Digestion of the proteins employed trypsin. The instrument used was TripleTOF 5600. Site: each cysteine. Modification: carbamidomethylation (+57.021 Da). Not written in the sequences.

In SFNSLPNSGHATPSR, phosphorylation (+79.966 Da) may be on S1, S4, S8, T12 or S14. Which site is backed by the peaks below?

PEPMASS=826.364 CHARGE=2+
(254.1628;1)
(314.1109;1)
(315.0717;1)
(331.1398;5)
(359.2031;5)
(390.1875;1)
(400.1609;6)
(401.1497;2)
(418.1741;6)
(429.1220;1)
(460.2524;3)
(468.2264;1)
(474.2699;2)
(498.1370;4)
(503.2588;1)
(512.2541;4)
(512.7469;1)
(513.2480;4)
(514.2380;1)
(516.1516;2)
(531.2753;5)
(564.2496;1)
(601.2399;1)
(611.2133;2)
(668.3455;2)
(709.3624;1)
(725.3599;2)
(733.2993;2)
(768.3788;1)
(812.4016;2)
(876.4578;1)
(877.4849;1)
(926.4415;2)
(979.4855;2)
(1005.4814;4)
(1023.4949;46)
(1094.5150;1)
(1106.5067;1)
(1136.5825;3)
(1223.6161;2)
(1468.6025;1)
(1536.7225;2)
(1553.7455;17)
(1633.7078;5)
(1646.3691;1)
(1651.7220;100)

It is S1, and not S4, that fits b2 at 315.0717, b3 at 429.1220 and y12 at 1223.6161. When tested against y10++ at 512.2541, y10 at 1023.4949 and y11 at 1136.5825, the placement at S1 holds and the placement at S8 does not. Fits S1, not T12: y10++ at 512.2541, y10 at 1023.4949 and y11 at 1136.5825. The modification lies on S1, hence S[Phospho]FNSLPNSGHATPSR.

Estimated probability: 99%
Assigned peaks:
1651.7220	prec
1023.4949	y10
418.1741	b4-H3PO4
359.2031	y3
331.1398	b3-H3PO4
512.2541	y10++
498.1370	b4-H2O
1005.4814	y10-H2O
1136.5825	y11
460.2524	y4
725.3599	y7
1223.6161	y12
611.2133	b5-H2O
812.4016	y8
668.3455	y6
516.1516	b4
926.4415	y9
429.1220	b3
315.0717	b2
1094.5150	b11-H3PO4
564.2496	internal PNSGHA